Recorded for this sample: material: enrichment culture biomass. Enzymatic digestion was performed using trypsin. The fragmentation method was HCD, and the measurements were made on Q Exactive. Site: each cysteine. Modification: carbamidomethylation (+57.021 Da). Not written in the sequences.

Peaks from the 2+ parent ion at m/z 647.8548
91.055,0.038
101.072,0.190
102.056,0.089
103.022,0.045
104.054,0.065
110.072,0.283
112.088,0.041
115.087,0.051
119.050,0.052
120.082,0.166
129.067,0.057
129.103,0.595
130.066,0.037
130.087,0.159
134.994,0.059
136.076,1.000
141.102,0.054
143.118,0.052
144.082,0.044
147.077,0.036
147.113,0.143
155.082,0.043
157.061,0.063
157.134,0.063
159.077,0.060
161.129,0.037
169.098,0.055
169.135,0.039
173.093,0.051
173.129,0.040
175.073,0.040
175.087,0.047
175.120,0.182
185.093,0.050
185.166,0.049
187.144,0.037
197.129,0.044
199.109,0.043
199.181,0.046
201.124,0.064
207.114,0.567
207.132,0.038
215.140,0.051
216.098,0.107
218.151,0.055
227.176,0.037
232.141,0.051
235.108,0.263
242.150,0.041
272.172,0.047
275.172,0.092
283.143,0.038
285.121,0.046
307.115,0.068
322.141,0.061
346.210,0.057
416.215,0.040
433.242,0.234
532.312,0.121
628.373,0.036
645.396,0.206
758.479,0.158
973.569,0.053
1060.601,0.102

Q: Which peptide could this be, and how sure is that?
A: YASSQILVSAGAK (prob. 99%)

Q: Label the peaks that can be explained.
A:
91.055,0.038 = ?
101.072,0.190 = Q immonium
102.056,0.089 = ?
103.022,0.045 = ?
104.054,0.065 = ?
110.072,0.283 = ?
112.088,0.041 = ?
115.087,0.051 = ?
119.050,0.052 = ?
120.082,0.166 = ?
129.067,0.057 = internal AG
129.103,0.595 = y1-H2O
130.066,0.037 = ?
130.087,0.159 = y1-NH3
134.994,0.059 = ?
136.076,1.000 = Y immonium
141.102,0.054 = ?
143.118,0.052 = ?
144.082,0.044 = ?
147.077,0.036 = internal SS-CO
147.113,0.143 = y1
155.082,0.043 = ?
157.061,0.063 = internal SS-H2O
157.134,0.063 = ?
159.077,0.060 = internal AS
161.129,0.037 = ?
169.098,0.055 = ?
169.135,0.039 = ?
173.093,0.051 = ?
173.129,0.040 = ?
175.073,0.040 = internal SS
175.087,0.047 = ?
175.120,0.182 = ?
185.093,0.050 = ?
185.166,0.049 = ?
187.144,0.037 = ?
197.129,0.044 = ?
199.109,0.043 = ?
199.181,0.046 = internal IL-CO
201.124,0.064 = y2-NH3
207.114,0.567 = a2
207.132,0.038 = ?
215.140,0.051 = ?
216.098,0.107 = internal SQ
218.151,0.055 = y2
227.176,0.037 = internal IL
232.141,0.051 = ?
235.108,0.263 = b2
242.150,0.041 = internal QI
272.172,0.047 = ?
275.172,0.092 = y3
283.143,0.038 = ?
285.121,0.046 = ?
307.115,0.068 = ?
322.141,0.061 = b3
346.210,0.057 = y4
416.215,0.040 = y5-NH3
433.242,0.234 = y5
532.312,0.121 = y6
628.373,0.036 = y7-NH3
645.396,0.206 = y7
758.479,0.158 = y8
973.569,0.053 = y10
1060.601,0.102 = y11

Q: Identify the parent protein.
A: Aminotransferase (aspC_2, A0A2C9CGZ2, Kuenenia stuttgartiensis), residues 88 to 100 (not unique: other genes encoding it, 1).

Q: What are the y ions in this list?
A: y1, y2, y3, y4, y5, y6, y7, y8, y10 and y11.

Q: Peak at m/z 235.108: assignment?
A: The ion at m/z 235.108 is b2, corresponding to the first 2 residues (YA), charge 1+.